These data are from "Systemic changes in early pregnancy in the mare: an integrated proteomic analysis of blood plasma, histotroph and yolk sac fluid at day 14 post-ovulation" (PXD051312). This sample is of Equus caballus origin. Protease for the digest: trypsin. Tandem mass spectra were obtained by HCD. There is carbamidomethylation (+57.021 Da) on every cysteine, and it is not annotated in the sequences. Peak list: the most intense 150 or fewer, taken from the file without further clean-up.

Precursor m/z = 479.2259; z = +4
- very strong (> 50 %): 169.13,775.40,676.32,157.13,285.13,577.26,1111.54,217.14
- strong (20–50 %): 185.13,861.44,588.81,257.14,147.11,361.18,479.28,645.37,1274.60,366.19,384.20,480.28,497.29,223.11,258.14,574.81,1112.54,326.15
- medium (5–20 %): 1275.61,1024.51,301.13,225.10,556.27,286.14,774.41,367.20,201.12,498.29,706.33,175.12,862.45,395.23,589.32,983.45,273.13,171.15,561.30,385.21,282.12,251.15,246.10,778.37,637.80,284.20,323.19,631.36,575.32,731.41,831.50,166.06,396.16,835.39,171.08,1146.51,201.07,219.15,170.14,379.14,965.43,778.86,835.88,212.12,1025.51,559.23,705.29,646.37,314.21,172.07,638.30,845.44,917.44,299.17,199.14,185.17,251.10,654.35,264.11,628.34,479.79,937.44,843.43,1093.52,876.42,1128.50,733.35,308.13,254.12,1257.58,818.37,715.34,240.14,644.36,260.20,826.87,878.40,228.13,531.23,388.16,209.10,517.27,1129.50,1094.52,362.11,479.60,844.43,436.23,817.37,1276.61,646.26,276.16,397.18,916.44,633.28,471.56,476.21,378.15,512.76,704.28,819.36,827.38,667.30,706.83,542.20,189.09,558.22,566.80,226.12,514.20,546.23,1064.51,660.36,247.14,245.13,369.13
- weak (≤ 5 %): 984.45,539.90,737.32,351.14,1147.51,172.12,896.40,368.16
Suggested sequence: IMNGSHYSYSENRVEK (0.99)
Organism: Equus caballus
Precursor neutral mass: 1912.874 Da
Order not fixed by the main ion series: I1-M2, G4-S5, N12-V14
Assignments: y1 = 147.11 | a2 = 217.14 | b2 = 245.13 | y2-H2O = 258.14 | internal GSH-H2O = 264.11 | y2 = 276.16 | internal GSH = 282.12 | y5²⁺ = 323.19 | internal SHY = 388.16 | internal NGSH = 396.16 | y8²⁺ = 512.76 | y9²⁺ = 556.27 | y5-NH3 = 628.34 | y10²⁺ = 637.80 | y10²⁺ isotope = 638.30 | y5 = 645.37 | y5 isotope = 646.37 | y11²⁺ = 706.33 | y11²⁺ isotope = 706.83 | y6 = 774.41 | y13²⁺ = 778.37 | y14-NH3²⁺ = 826.87 | y14-NH3²⁺ isotope = 827.38 | y14²⁺ = 835.39 | y14²⁺ isotope = 835.88 | y7-H2O = 843.43 | y7 = 861.44 | y7 isotope = 862.45 | y8 = 1024.51 | y8 isotope = 1025.51 | y9-H2O = 1093.52 | y9-H2O isotope = 1094.52 | y9 = 1111.54 | y9 isotope = 1112.54 | y10-NH3 = 1257.58 | y10 = 1274.60 | y10 isotope = 1275.61 | y10 2nd isotope = 1276.61